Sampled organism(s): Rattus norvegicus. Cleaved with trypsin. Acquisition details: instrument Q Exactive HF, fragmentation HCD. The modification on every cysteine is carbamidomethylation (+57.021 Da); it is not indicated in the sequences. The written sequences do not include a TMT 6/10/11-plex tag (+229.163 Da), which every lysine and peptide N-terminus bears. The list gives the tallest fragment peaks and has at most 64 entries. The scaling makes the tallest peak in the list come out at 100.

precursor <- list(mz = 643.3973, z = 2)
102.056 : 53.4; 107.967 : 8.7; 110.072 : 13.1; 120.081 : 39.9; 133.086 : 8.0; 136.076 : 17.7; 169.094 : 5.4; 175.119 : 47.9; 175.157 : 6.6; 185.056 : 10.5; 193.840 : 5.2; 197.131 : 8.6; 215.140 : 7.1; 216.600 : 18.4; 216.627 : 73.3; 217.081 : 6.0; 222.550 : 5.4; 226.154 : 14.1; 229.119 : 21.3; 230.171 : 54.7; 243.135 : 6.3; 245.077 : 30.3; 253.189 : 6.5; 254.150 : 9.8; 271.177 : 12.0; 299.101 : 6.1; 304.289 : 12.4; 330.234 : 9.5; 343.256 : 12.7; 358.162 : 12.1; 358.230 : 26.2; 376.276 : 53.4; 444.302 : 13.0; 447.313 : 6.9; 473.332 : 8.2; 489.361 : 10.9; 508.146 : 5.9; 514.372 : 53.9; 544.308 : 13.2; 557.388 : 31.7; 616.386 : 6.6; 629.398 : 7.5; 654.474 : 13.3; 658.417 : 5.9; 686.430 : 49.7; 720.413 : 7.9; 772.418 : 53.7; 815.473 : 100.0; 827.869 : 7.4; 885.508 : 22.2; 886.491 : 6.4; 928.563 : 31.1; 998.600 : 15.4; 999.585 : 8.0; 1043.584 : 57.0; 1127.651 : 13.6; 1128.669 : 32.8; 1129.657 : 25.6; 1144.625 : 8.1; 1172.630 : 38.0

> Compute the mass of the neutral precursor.
Subtract 1.00728 from the m/z and multiply the result by 2: 1284.780 Da.

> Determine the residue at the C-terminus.
The residue is arginine (R).

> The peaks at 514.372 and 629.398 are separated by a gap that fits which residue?
Gap 115.026: aspartate (D), residue mass 115.027.

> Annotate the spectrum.
175.12 is y1 +R | 514.37 is y4 +LLL | 629.40 is y5 +D | 928.56 is y7 +WI | 358.23 is b1 +Q | 544.31 is b2 +W | 772.42 is b4 +ID | 885.51 is b5 +L | 998.60 is b6 +L | 271.18 is y2-NH3 | 330.23 is a1 | 230.17 is tag ion

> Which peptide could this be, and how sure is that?
QWIDLLLR (very strong)

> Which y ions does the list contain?
y1, y4, y5 and y7.